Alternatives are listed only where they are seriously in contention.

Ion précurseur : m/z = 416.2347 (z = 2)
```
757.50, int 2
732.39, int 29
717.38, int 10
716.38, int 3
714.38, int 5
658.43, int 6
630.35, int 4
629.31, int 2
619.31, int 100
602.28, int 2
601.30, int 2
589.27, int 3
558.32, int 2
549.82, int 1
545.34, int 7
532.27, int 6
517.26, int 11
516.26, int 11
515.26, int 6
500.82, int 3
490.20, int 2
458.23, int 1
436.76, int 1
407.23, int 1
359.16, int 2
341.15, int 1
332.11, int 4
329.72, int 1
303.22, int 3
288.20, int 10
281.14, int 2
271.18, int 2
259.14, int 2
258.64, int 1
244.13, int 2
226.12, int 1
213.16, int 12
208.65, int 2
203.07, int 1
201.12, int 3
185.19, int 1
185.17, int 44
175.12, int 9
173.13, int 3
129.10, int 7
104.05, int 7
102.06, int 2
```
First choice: VLSDELR
Posterior probability: 99%
Also possible: none
Formula: C35H62N10O13
Calculated mass: 830.4498 Da
Mass error: +6.1 ppm
Bond coverage: 5 of 6
Observed mass: 830.455 Da
Peak annotations:
```
757.50, int 2 <?>
732.39, int 29 <y6+>
717.38, int 10 <?>
716.38, int 3 <?>
714.38, int 5 <y6-H2O+>
658.43, int 6 <?>
630.35, int 4 <?>
629.31, int 2 <?>
619.31, int 100 <y5+>
602.28, int 2 <y5-NH3+>
601.30, int 2 <y5-H2O+>
589.27, int 3 <?>
558.32, int 2 <?>
549.82, int 1 <?>
545.34, int 7 <?>
532.27, int 6 <y4+>
517.26, int 11 <?>
516.26, int 11 <?>
515.26, int 6 <?>
500.82, int 3 <?>
490.20, int 2 <?>
458.23, int 1 <?>
436.76, int 1 <?>
407.23, int 1 <parent-H2O++>
359.16, int 2 <?>
341.15, int 1 <?>
332.11, int 4 <int SDE>
329.72, int 1 <?>
303.22, int 3 <?>
288.20, int 10 <y2+>
281.14, int 2 <?>
271.18, int 2 <y2-NH3+>
259.14, int 2 <?>
258.64, int 1 <?>
244.13, int 2 <?>
226.12, int 1 <?>
213.16, int 12 <b2+>
208.65, int 2 <?>
203.07, int 1 <int SD>
201.12, int 3 <int LS>
185.19, int 1 <?>
185.17, int 44 <a2+>
175.12, int 9 <y1+>
173.13, int 3 <int LS-CO>
129.10, int 7 <?>
104.05, int 7 <?>
102.06, int 2 <E immonium>
```

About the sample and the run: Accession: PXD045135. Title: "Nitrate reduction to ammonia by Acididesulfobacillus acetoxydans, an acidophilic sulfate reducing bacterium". The biological source of the sample is Acididesulfobacillus acetoxydans. The sample: strain: DSM 29876; material: cells; medium: anoxic basal medium with glycerol and yeast extract; time: mid-exponential phase; treatment: nitrate as electron acceptor (20 mM nitrate). The sample was digested using trypsin. MS/MS on Orbitrap Exploris 480, fragmentation by HCD.